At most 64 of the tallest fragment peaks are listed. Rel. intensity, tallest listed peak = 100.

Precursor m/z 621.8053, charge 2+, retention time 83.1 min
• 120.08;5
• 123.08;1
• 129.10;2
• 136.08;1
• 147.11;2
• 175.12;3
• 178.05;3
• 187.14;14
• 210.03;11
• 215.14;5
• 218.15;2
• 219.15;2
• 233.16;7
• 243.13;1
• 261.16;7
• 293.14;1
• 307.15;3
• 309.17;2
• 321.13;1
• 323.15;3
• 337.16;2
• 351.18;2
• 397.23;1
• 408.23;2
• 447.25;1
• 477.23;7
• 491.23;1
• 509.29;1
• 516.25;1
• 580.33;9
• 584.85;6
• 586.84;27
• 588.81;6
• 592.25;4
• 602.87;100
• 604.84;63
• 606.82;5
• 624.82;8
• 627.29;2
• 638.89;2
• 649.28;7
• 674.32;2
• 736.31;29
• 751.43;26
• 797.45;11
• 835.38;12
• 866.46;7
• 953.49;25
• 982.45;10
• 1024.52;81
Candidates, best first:
  FLFVSGN[+0.9840]GSDAK - 0.99
Formula: C56H83N13O19
Monoisotopic mass: 1241.5928 Da
Error: +2.6 ppm
Explained intensity: 18%
Cleavages seen: 8 of 11
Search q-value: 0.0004
Measured neutral mass: 1241.596 Da
Fragment ions:
y8 736.31
y9 835.38
y10 982.45
b2 261.16
y7 649.28
a2 233.16
y5 477.23
imm F 120.08
y6 592.25
y2 218.15
y1-18 129.10
b3 408.23
y1 147.11

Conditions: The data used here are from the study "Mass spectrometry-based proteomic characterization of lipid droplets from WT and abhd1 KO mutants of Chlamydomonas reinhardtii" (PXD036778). The sample material stems from Chlamydomonas reinhardtii. Experimental condition: material: isolated lipid droplets; treatment: nitrogen starvation; genotype: abhd1-1 knockout. Cleavage enzyme: trypsin. The instrument in this experiment was Q Exactive HF.